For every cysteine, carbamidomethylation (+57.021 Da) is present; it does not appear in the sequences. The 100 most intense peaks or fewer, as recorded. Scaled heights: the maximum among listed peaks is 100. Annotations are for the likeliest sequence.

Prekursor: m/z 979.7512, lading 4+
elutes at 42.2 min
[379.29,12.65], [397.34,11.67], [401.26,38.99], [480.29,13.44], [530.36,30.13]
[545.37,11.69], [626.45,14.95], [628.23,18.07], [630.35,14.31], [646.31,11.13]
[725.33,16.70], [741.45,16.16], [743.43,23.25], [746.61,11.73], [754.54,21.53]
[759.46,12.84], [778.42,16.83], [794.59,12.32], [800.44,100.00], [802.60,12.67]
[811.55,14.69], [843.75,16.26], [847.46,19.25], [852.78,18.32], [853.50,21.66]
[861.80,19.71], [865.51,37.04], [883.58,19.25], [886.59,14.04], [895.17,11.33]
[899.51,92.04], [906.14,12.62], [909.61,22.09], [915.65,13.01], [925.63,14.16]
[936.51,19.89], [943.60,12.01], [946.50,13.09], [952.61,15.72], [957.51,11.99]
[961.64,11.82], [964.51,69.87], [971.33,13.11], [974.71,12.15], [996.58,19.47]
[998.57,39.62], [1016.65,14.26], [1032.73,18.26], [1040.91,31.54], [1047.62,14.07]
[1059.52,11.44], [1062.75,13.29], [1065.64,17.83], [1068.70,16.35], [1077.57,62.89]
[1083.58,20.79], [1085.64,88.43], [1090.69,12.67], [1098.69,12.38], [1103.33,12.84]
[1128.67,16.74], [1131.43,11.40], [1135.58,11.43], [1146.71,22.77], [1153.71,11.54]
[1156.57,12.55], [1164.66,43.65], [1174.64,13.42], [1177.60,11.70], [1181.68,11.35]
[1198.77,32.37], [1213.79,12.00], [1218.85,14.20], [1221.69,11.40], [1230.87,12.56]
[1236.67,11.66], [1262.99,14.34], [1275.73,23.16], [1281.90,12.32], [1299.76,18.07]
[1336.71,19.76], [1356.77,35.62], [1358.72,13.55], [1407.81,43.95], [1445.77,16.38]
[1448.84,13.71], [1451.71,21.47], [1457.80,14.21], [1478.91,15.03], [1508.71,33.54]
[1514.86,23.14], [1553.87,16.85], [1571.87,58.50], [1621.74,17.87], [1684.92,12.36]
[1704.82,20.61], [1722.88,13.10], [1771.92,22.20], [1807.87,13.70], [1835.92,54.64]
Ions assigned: 401.26 [y3], 530.36 [y4], 743.43 [y6], 800.44 [y7], 899.51 [y8], 998.57 [y9], 1085.64 [y10], 1198.77 [y11], 1299.76 [y12], 1356.77 [y13], 1457.80 [y14], 1514.86 [y15], 1571.87 [y16], 1684.92 [y17], 1771.92 [y18], 886.59 [y18²⁺], 1040.91 [y21²⁺], 778.42 [b6], 865.51 [b7], 964.51 [b8], 1077.57 [b9], 1164.66 [b10], 1336.71 [b12], 1451.71 [b13], 1508.71 [b14], 1621.74 [b15], 811.55 [b15²⁺], 1722.88 [b16], 1835.92 [b17], 1016.65 [b19²⁺], 1181.68 [y11-NH3], 1553.87 [y16-H2O], 847.46 [b7-H2O], 946.50 [b8-H2O], 1059.52 [b9-H2O], 1704.82 [b16-H2O], 936.51 [a8]
Top candidate: TRDEEFSVLSGDDGLTLPVLSIGGTGTISVVGNVEPER 98%
Mods: none
Molecular formula: C168H275N45O62
Calculated monoisotopic mass: 3914.9749 Da
Precursor mass error: +0.2 ppm
Intensity explained: 56%
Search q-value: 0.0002
Residues whose order the peaks leave open: T1-F6, G11-D12, P18-V19, N33-V34, P36-R38

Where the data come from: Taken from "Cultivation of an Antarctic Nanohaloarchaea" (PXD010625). The sample: run type: fraction series; organism: Candidatus Nanohaloarchaeum antarcticus with Halorubrum lacusprofundi (enrichment co-culture); material: cells (whole cell protein extract); extract: SDS-PAGE gel slice, in-gel trypsin digest; fraction: gel slice below 52 kDa. Proteolysis: trypsin. The instrument was Orbitrap Fusion Lumos. The fragment scans are low resolution (about ±0.5 m/z).